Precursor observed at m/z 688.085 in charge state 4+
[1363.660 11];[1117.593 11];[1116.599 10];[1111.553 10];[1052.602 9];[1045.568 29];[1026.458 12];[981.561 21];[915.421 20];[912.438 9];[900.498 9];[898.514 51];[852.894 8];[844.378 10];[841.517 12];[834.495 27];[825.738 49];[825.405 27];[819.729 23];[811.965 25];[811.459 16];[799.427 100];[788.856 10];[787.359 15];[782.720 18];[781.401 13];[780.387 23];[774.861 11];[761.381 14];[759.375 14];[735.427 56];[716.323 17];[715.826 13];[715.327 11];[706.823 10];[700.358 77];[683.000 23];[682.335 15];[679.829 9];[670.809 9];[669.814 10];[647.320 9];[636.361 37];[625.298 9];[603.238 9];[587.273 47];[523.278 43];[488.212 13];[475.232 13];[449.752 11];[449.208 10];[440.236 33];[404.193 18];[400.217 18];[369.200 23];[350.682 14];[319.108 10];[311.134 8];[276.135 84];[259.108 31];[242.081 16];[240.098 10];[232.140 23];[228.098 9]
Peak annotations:
- y2 +GR, 232.14
- y3 +H, 369.20
- y4 +A, 440.24
- y5 +M[Oxidation], 587.27
- y6 +L, 700.36
- y6^2+, 350.68
- y7 +V, 799.43
- y7^2+, 400.22
- y8^2+ +V, 449.75
- y9 +F, 1045.57
- y10 +A, 1116.60
- y12 +SC[Carbamidomethyl], 1363.66
- y12^2+, 682.34
- y14^2+ +PV, 780.39
- y18^3+, 683.00
- y21^3+ +AID, 782.72
- y22^3+ +Q, 825.41
- b2 +FQ, 276.14
- b3 +Q, 404.19
- b4 +A, 475.23
- b15^2+, 852.89
- y5-64, 523.28
- y6-64, 636.36
- y7-64, 735.43
- y8-64, 834.50
- y9-64, 981.56
- y10-64, 1052.60
- b2-17, 259.11
- b15-17^2+, 844.38
- internal SC[Carbamidomethyl]A, 319.11
- internal DSRE, 488.21
- y22^3+ M+1, 825.74
- y10 M+1, 1117.59
Candidate: FQQAIDSREDPVSC[Carbamidomethyl]AFVVLM[Oxidation]AHGR [firm]
Modifications: carbamidomethylation on C14 and oxidation on M20; Molecular formula: C118H185N35O37S2; Calculated monoisotopic mass: 2748.3112 Da; Intensity explained: 69%; Cleavages seen: 15 of 23; Protein: Caspase-14 (CASP14, P31944); Residues: 68-91; Taxon: Homo sapiens; Measured neutral mass: 2748.311 Da; Residues whose order the peaks leave open: F1-Q2, I5-D6, S7-D10, P11-V12, S13-C14, G23-R24

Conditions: This sample is of Homo sapiens origin. Peptides were produced with trypsin as the protease. Fragmentation method: HCD.